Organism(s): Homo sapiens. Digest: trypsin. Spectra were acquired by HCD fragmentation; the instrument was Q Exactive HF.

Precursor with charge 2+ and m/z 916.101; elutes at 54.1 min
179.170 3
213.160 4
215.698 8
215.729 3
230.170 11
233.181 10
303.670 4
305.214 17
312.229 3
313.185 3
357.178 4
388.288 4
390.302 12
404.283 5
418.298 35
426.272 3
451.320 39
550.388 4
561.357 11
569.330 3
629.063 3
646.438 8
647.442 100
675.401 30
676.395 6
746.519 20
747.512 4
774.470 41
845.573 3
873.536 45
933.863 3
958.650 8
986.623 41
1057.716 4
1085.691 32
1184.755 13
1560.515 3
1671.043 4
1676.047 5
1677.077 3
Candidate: (tmtpro)-IE(me)NVVLVVPVK(tmtpro) 90%
Formula: C74[13C]14H153N15[15N]4O21; Calculated monoisotopic mass: 1830.1840 Da; Bond coverage: 10 of 10; Neutral mass: 1830.187 Da; Residues the ladder does not order: none
Interpreted peaks: 213.160 -> int. VL, 305.214 -> tag ion, 312.229 -> int. VVL, 313.185 -> int. NVV, 357.178 -> int. E(me)NV, 390.302 -> a1, 418.298 -> b1, 426.272 -> int. NVVL, 451.320 -> y1, 550.388 -> y2, 561.357 -> b2, 647.442 -> y3, 675.401 -> b3, 774.470 -> b4, 845.573 -> y5, 873.536 -> b5, 986.623 -> b6, 1085.691 -> b7, 1184.755 -> b8